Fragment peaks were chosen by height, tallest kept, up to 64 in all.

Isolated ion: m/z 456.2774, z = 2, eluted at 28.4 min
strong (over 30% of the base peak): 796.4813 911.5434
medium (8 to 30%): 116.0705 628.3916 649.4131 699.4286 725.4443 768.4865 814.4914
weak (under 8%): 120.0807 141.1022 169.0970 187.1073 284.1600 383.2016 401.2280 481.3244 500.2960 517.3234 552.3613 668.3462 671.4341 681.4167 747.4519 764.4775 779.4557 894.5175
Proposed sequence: FPRVKPAP - 99%
PTMs: none | Mass error: +1.5 ppm | Share of listed intensity explained: 87% | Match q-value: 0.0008 | Protein match: Interleukin enhancer-binding factor 2 (ILF2, Q12905) | Position in protein: 41-48 | Species: Homo sapiens | Order not fixed by the main ion series: P2-R3
Peak annotations:
* 116.0705 = y1
* 187.1073 = y2
* 284.1600 = y3
* 764.4775 = y7
* 401.2280 = b3
* 500.2960 = b4
* 628.3916 = b5
* 725.4443 = b6
* 796.4813 = b7
* 169.0970 = y2-H2O
* 747.4519 = y7-NH3
* 779.4557 = b7-NH3
* 768.4865 = a7
* 911.5434 = prec
* 481.3244 = int PRVK
* 649.4131 = int PRVKPA
* 120.0807 = immonium F

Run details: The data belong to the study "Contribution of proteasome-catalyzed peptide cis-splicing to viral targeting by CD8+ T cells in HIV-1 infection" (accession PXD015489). Species of origin: Homo sapiens. The sample: strain: C8166; material: T cell line cells; treatment: HIV-1 IIIB infection; extract: HLA class I-bound peptides (W6/32 immunoprecipitation). No digest: the peptides were measured without adding a protease. Acquisition was done on Orbitrap Fusion Lumos.